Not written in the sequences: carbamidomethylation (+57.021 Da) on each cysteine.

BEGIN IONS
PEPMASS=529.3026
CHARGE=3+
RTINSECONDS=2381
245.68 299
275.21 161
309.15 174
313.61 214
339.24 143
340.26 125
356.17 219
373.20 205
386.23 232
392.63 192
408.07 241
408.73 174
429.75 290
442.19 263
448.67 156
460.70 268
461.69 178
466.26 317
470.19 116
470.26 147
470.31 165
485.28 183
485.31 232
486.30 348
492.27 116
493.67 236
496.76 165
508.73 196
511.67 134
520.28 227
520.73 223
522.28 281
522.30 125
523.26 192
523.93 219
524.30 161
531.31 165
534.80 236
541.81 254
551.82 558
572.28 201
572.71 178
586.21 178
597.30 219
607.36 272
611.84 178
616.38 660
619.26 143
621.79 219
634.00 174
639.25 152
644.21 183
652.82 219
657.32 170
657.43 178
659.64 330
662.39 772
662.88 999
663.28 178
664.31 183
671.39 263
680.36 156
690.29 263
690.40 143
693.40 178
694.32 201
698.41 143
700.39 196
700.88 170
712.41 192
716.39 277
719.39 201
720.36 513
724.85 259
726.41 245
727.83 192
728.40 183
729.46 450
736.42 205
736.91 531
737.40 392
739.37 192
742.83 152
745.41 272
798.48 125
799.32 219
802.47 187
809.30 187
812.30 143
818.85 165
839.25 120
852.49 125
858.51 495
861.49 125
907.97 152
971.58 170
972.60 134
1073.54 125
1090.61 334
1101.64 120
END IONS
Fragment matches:
y5	616.38
y6	729.46
y7	858.51
y7(2+)	429.75
y8	971.58
y8(2+)	486.30
y10(2+)	607.36
y11(2+)	671.39
y12(2+)	736.91
b3	373.20
b6	728.40
y4-NH3	470.31
y9-H2O(2+)	541.81
y11-H2O(2+)	662.39
y11-NH3(2+)	662.88
b3-NH3	356.17
b5-H2O	597.30
Leading candidate: IMQIEIEIEAIKR
Assignment confidence: 50%
Close rivals: IMQLEIEIEAIKR [50%]
Leucine and isoleucine cannot be told apart here.

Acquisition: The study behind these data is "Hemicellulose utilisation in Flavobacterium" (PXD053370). Sample from Flavobacterium sp. F52. Conditions of this sample: material: whole cells; medium: minimal A medium with glucose. Protease for the digest: trypsin. Data acquired on Orbitrap Fusion.